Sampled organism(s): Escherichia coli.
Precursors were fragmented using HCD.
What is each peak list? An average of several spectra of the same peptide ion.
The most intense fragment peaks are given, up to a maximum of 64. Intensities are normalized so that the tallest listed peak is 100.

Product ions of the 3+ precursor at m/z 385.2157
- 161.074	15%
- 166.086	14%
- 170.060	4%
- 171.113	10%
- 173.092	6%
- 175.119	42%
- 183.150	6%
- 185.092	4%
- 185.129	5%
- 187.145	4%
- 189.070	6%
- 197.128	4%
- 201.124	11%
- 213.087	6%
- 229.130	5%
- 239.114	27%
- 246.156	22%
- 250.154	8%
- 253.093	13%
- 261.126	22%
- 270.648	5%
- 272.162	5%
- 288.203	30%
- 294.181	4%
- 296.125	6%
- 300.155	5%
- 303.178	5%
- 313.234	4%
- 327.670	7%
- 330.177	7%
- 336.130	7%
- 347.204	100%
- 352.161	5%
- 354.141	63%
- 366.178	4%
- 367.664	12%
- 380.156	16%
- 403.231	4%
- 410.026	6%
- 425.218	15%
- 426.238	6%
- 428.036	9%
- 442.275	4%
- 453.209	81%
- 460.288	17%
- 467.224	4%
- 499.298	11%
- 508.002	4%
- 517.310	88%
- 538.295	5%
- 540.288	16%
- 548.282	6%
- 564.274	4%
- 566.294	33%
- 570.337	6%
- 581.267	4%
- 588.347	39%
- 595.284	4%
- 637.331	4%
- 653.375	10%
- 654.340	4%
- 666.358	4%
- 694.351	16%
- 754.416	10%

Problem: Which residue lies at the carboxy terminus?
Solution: It is arginine (R).

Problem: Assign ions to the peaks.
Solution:
  175.119 y1 +R
  246.156 y2 +A
  347.204 y3 +T
  460.288 y4 +L
  517.310 y5 +G
  588.347 y6 +A
  239.114 b2 +TH
  354.141 b3 +D
  453.209 b4 +V
  566.294 b5 +L
  637.331 b6 +A
  694.351 b7 +G
  229.130 y2-NH3
  330.177 y3-NH3
  442.275 y4-H2O
  499.298 y5-H2O
  250.154 y5-H2O^2+
  570.337 y6-H2O
  336.130 b3-H2O
  548.282 b5-H2O
  425.218 a4
  538.295 a5
  666.358 a7
  171.113 internal-GL
  173.092 internal-TA
  185.129 internal-LA
  253.093 internal-HD
  272.162 internal-GLT
  352.161 internal-HDV

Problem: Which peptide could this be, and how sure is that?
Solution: THDVLAGLTAR
Confidence: firm

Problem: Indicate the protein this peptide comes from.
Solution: RNA polymerase sigma factor RpoD (rpoD, P00579), residues 544 to 554.

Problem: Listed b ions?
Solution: b2, b3, b4, b5, b6 and b7.

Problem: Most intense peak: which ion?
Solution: The ion y3 accounts for m/z 347.204: the last 3 residues (TAR), charge 1+.